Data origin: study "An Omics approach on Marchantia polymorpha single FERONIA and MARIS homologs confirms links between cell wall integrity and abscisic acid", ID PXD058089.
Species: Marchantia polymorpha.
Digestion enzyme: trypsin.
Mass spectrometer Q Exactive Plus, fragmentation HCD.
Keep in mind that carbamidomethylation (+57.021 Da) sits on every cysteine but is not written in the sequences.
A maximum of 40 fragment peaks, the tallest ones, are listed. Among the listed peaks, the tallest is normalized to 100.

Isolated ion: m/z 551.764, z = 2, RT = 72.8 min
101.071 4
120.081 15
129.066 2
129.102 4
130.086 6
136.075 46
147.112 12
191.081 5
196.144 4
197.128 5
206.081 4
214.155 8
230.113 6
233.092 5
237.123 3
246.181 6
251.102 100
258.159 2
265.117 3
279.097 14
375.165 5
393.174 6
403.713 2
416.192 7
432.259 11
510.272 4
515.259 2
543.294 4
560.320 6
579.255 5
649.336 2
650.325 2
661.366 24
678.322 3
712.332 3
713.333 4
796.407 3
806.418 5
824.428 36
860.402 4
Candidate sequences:
* DYYTQWVK	0.99
PTMs: none; Share of listed intensity explained: 81%; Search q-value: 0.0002; Source protein: Heme-binding protein 2 (AXG93_2931s1350, A0A176VX92); Observed mass: 1101.513 Da
Identified fragments:
101.071	immonium Q
129.102	y1-H2O
130.086	y1-NH3
136.075	immonium Y
147.112	y1
230.113	TQ internal
237.123	YT-CO internal
246.181	y2
251.102	a2
265.117	YT internal
279.097	b2
375.165	YTQ-H2O internal
393.174	YTQ internal
403.713	y6-H2O^2
416.192	TQW internal
432.259	y3
515.259	TQWV internal
543.294	y4-NH3
560.320	y4
579.255	YTQW internal
661.366	y5
806.418	y6-H2O
824.428	y6